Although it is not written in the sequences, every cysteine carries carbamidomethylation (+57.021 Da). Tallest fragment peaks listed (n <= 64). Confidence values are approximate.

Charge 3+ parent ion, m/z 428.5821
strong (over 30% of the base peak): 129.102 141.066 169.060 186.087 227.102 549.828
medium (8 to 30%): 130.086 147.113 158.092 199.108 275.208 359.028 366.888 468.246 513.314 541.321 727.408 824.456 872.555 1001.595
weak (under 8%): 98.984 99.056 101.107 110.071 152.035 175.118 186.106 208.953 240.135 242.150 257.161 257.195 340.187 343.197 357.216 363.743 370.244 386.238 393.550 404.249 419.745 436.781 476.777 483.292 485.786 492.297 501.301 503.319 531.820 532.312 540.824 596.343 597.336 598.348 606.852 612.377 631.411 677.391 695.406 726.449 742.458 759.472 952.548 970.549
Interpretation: ANPELQKVEKK
Probability: 0.99
Mods: none; Calculated monoisotopic mass: 1282.7245 Da; Mass error: -0.0 ppm; Bonds covered: 10 of 10; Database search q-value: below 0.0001; Taxon: Nasonia vitripennis
Fragment matches:
m/z 147.113: y1 +K
m/z 275.208: y2 +K
m/z 404.249: y3 +E
m/z 503.319: y4 +V
m/z 631.411: y5 +K
m/z 759.472: y6 +Q
m/z 872.555: y7 +L
m/z 436.781: y7²⁺
m/z 1001.595: y8 +E
m/z 501.301: y8²⁺
m/z 549.828: y9²⁺ +P
m/z 366.888: y9³⁺
m/z 606.852: y10²⁺ +N
m/z 186.087: b2 +AN
m/z 129.102: y1-H2O
m/z 130.086: y1-NH3
m/z 257.195: y2-H2O
m/z 386.238: y3-H2O
m/z 492.297: y8-H2O²⁺
m/z 540.824: y9-H2O²⁺
m/z 541.321: y9-NH3²⁺
m/z 169.060: b2-NH3
m/z 158.092: a2
m/z 199.108: int PE-CO
m/z 227.102: int PE
m/z 242.150: int LQ
m/z 257.161: int QK
m/z 340.187: int PEL
m/z 370.244: int LQK
m/z 468.246: int PELQ
m/z 596.343: int PELQK
m/z 695.406: int PELQKV
m/z 101.107: Imm-K

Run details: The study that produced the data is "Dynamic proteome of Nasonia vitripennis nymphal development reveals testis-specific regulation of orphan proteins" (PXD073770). The biological source of the sample is Nasonia vitripennis. The digest was prepared with trypsin. Instrument | Q Exactive HF.